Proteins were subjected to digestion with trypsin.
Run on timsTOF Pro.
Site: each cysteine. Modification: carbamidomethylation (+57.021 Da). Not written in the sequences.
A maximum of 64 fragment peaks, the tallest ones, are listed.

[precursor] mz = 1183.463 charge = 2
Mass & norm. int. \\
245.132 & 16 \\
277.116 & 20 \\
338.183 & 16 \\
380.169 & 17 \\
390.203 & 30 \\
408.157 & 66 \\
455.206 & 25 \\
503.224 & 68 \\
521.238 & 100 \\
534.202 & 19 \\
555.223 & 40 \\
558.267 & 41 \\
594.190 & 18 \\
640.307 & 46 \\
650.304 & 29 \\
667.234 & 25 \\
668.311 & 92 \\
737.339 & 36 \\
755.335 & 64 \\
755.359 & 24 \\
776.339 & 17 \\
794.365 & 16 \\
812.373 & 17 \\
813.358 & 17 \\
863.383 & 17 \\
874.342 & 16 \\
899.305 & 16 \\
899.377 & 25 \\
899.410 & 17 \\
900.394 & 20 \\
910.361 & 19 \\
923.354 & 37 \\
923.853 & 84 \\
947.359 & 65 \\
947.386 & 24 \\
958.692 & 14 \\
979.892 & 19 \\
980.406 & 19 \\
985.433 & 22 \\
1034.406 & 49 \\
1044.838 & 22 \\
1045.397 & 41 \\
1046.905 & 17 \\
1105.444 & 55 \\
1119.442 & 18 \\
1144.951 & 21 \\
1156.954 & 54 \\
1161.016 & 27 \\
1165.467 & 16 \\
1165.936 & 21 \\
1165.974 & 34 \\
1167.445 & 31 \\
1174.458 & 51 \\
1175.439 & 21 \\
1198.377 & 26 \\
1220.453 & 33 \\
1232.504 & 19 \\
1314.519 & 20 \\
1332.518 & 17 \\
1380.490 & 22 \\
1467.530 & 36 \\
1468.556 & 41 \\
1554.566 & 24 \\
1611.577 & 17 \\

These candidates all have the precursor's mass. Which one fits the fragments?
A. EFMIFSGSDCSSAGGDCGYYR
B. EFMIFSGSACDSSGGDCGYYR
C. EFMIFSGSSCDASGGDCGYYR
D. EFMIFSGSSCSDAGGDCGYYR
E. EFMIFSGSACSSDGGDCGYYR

C: EFMIFSGSSCDASGGDCGYYR.

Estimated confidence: 0.99
Annotated peaks: 245.132 is MI internal | 277.116 is b(2) | 338.183 is y(2) | 380.169 is a(3) | 408.157 is b(3) | 503.224 is b(4)-H2O | 521.238 is b(4) | 558.267 is y(4) | 650.304 is b(5)-H2O | 668.311 is b(5) | 737.339 is b(6)-H2O | 755.335 is b(6) | 794.365 is b(7)-H2O | 812.373 is b(7) | 899.410 is b(8) | 923.354 is y(17)++ | 947.359 is y(8) | 979.892 is y(18)++ | 1034.406 is y(9) | 1045.397 is y(19)++ | 1105.444 is y(10) | 1174.458 is prec-H2O++ | 1220.453 is y(11) | 1314.519 is b(12)-H2O | 1332.518 is b(12) | 1380.490 is y(12) | 1467.530 is y(13) | 1554.566 is y(14) | 1611.577 is y(15)